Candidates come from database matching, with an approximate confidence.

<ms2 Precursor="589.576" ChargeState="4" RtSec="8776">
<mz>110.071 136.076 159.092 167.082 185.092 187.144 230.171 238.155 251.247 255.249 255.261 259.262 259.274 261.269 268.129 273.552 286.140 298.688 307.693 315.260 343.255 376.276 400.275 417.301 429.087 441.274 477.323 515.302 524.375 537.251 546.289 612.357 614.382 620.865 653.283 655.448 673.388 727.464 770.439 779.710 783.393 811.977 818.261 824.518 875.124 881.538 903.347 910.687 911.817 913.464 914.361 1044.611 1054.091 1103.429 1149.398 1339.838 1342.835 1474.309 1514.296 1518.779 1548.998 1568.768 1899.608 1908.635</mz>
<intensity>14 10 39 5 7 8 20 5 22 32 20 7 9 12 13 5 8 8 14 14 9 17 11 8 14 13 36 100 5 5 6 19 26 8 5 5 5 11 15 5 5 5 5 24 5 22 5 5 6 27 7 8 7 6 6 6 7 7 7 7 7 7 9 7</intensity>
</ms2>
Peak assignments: 110.07 immonium H; 136.08 immonium Y; 159.09 immonium W; 167.08 internal-PS-H2O; 185.09 internal-PS; 230.17 whole tag; 268.13 internal-PST-H2O; 286.14 internal-PST; 298.69 y3-H2O++; 307.69 y3++; 315.26 a1; 343.26 b1; 376.28 y1; 400.28 b2; 441.27 y6++; 477.32 y2; 515.30 b3; 612.36 b4; 614.38 y3; 620.87 y9-H2O++; 673.39 y10++; 727.46 y4; 824.52 y5; 881.54 y6; 913.46 b6; 1044.61 y7
Shortlist:
* (tmt)-IGDPWDPSTLYGPLHTK(tmt) [near certain]
Formula: C104[13C]8H169N23[15N]2O30
Calculated mass: 2354.2676 Da
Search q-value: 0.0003
Species: Cyprinodon variegatus
Residues the ladder does not order: W5-D6, S8-L10

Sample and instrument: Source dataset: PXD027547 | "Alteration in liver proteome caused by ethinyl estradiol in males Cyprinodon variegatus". The sample under study is from Cyprinodon variegatus. Sample details: run type: fraction series; material: liver; sex: male; TMT mix: 5 ethinyl estradiol 100 ng/L pools and 5 solvent control (DMSO) pools; time: 7 days exposure. Digestion: trypsin. Measured on LTQ Orbitrap Elite.